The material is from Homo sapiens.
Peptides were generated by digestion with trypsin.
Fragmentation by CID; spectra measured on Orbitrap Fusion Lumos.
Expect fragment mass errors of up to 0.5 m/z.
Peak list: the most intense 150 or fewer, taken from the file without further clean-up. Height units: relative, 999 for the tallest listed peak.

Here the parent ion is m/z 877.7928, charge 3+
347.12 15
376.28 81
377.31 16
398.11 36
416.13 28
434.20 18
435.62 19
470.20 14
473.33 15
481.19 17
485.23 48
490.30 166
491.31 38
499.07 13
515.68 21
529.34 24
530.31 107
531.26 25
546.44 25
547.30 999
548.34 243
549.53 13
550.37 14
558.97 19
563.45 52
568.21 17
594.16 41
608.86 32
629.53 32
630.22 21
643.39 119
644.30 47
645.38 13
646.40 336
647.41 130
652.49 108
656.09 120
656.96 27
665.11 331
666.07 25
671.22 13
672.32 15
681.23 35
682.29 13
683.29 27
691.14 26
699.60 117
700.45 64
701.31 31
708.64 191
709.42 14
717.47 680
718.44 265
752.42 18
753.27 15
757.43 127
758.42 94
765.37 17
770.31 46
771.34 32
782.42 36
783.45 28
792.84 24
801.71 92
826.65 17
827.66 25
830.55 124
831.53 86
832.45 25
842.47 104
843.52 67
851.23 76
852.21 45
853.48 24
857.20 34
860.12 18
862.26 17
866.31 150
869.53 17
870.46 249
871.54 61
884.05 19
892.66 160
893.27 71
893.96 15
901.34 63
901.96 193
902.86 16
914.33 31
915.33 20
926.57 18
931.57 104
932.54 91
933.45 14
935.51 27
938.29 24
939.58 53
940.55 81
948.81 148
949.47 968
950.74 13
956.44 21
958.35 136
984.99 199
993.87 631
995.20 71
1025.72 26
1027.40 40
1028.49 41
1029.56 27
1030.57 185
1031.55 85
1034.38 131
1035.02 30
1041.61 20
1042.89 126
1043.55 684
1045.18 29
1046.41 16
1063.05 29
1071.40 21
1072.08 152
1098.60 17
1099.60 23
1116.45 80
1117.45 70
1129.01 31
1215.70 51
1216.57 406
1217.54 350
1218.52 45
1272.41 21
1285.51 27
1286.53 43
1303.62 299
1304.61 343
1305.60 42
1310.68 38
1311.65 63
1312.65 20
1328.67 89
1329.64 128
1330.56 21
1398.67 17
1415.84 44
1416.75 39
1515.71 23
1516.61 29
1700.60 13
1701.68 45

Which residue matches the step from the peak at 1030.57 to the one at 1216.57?
The gap comes to 186.00. The residue that fits is tryptophan (W), residue mass 186.08.

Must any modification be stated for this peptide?
Yes. Reportable: a TMT 6/10/11-plex tag on the N-terminus, carbamidomethylation on C7 and a TMT 6/10/11-plex tag on K20.

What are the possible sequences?
(+229.16)-GENINIC(+57.02)WSPDGQTIAVGNK(+229.16)
ID confidence: 99%

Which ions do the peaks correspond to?
376.28 (y1) | 490.30 (y2) | 547.30 (y3) | 646.40 (y4) | 717.47 (y5) | 830.55 (y6) | 931.57 (y7) | 1328.67 (y11) | 665.11 (y11++) | 1415.84 (y12) | 708.64 (y12++) | 801.71 (y13++) | 995.20 (y16++) | 416.13 (b2) | 643.39 (b4) | 757.43 (b5) | 870.46 (b6) | 1030.57 (b7) | 1216.57 (b8) | 1303.62 (b9) | 652.49 (b9++) | 1515.71 (b11) | 958.35 (b15++) | 993.87 (b16++) | 529.34 (y3-H2O) | 1041.61 (y8-H2O) | 1310.68 (y11-H2O) | 1311.65 (y11-NH3) | 656.09 (y11-H2O++) | 853.48 (b6-NH3) | 892.66 (b14-H2O++) | 377.31 (y1 isotope) | 491.31 (y2 isotope) | 548.34 (y3 isotope) | 644.30 (b4 isotope) | 647.41 (y4 isotope) | 718.44 (y5 isotope) | 831.53 (y6 isotope) | 871.54 (b6 isotope) | 1031.55 (b7 isotope) | 1217.54 (b8 isotope) | 1312.65 (y11-NH3 isotope) | 1416.75 (y12 isotope)